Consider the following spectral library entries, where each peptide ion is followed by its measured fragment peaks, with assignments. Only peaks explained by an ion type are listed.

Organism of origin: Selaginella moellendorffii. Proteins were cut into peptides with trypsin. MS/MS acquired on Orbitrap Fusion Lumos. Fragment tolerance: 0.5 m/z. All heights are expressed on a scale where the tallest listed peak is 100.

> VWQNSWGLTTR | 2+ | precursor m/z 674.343
[286.3:17] <b2>
[377.4:25] <y3>
[386.3:15] <a3>
[490.6:13] <y4>
[532.0:23] <y9^2+>
[547.5:41] <y5>
[615.6:22] <b5>
[665.7:100] <parent-18^2+>
[733.6:28] <y6>
[734.6:15] <y6 iso1>
[801.7:16] <b6>
[820.7:18] <y7>
[934.7:48] <y8>
[935.8:19] <y8 iso1>
[971.7:14] <b8>
[1062.8:77] <y9>
[1063.8:28] <y9 iso1>
Match probability: 99%

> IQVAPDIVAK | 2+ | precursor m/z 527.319
[201.2:4] <y2-17>
[225.3:4] <b2-17>
[242.2:20] <b2>
[341.3:12] <b3>
[518.8:43] <parent-18^2+>
[642.5:18] <y6>
[643.4:8] <y6 iso1>
[713.6:38] <y7>
[714.6:13] <y7 iso1>
[812.7:100] <y8>
[813.7:42] <y8 iso1>
Match probability: 90%

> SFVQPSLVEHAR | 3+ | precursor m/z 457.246
[207.2:12] <a2>
[235.2:10] <b2>
[334.3:4] <b3>
[379.5:8] <y10^3+>
[445.9:4] <y8-18^2+>
[510.2:12] <y9-18^2+ or y9-17^2+>
[512.4:3] <y4>
[518.8:13] <y9^2+>
[568.6:100] <y10^2+>
[611.5:3] <y5>
[612.5:1] <y5 iso1>
[908.7:3] <y8>
[909.6:2] <y8 iso1>
Match probability: 99%